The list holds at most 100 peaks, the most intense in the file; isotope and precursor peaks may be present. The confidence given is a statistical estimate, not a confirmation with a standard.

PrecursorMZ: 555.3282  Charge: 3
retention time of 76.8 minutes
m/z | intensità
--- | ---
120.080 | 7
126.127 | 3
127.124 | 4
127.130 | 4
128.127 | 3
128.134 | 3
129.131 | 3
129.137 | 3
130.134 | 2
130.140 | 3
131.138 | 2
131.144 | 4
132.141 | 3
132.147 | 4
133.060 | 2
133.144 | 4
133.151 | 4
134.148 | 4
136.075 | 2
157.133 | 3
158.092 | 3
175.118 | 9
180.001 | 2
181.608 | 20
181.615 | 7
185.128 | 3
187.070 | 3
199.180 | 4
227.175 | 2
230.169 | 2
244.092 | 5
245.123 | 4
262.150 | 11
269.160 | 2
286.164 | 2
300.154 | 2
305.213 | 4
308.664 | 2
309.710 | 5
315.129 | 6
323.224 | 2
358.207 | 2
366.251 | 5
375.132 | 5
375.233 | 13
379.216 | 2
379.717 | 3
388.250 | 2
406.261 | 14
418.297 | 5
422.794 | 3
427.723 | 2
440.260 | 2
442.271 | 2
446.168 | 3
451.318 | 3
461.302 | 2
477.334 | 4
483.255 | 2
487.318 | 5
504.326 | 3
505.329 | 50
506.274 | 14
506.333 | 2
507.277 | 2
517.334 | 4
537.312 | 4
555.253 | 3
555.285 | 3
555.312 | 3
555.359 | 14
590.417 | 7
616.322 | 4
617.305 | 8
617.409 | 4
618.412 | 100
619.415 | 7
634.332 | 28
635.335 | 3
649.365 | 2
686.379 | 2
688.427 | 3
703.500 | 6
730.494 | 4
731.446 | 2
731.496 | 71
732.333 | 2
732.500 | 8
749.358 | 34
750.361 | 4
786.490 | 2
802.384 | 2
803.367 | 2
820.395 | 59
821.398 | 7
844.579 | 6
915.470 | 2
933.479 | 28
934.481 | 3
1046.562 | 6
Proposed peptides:
* [TMTpro]-TVLLLADQMISR	very strong
Share of listed intensity explained: 82%
Bonds covered: 11 of 11
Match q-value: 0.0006
Neutral mass: 1662.963 Da
Peak annotations:
- 175.118: y1 +R
- 262.150: y2 +S
- 375.233: y3 +I
- 506.274: y4 +M
- 634.332: y5 +Q
- 749.358: y6 +D
- 820.395: y7 +A
- 933.479: y8 +L
- 1046.562: y9 +L
- 406.261: b1 +[TMTpro]-T
- 505.329: b2 +V
- 618.412: b3 +L
- 731.496: b4 +L
- 844.579: b5 +L
- 158.092: y1-NH3
- 245.123: y2-NH3
- 358.207: y3-NH3
- 616.322: y5-H2O
- 617.305: y5-NH3
- 308.664: y5-H2O++
- 732.333: y6-NH3
- 802.384: y7-H2O
- 803.367: y7-NH3
- 915.470: y8-H2O
- 487.318: b2-H2O
- 477.334: a2
- 590.417: a3
- 703.500: a4
- 157.133: LA-CO internal
- 185.128: LA internal
- 187.070: AD internal
- 199.180: LL-CO internal
- 227.175: LL internal
- 244.092: DQ internal
- 300.154: LAD internal
- 315.129: ADQ internal
- 375.132: DQM internal
- 446.168: ADQM internal
- 305.213: cleaved tag
- 126.127: tag reporter
- 127.124: tag reporter
- 127.130: tag reporter
- 128.127: tag reporter
- 128.134: tag reporter
- 129.131: tag reporter
- 129.137: tag reporter
- 130.134: tag reporter
- 130.140: tag reporter
- 131.138: tag reporter
- 131.144: tag reporter
- 132.141: tag reporter
- 132.147: tag reporter
- 133.144: tag reporter
- 133.151: tag reporter
- 134.148: tag reporter
- 506.333: b2 iso1
- 507.277: y4 iso1
- 619.415: b3 iso1
- 635.335: y5 iso1
- 732.500: b4 iso1
- 750.361: y6 iso1
- 821.398: y7 iso1
- 934.481: y8 iso1

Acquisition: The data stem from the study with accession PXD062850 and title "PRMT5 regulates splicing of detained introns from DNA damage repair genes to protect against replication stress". The sample was taken from Homo sapiens. Recorded for this sample: material: Merkel cell carcinoma cells. The proteins underwent trypsin digestion. Mass spectrometer Orbitrap Eclipse, fragmentation HCD.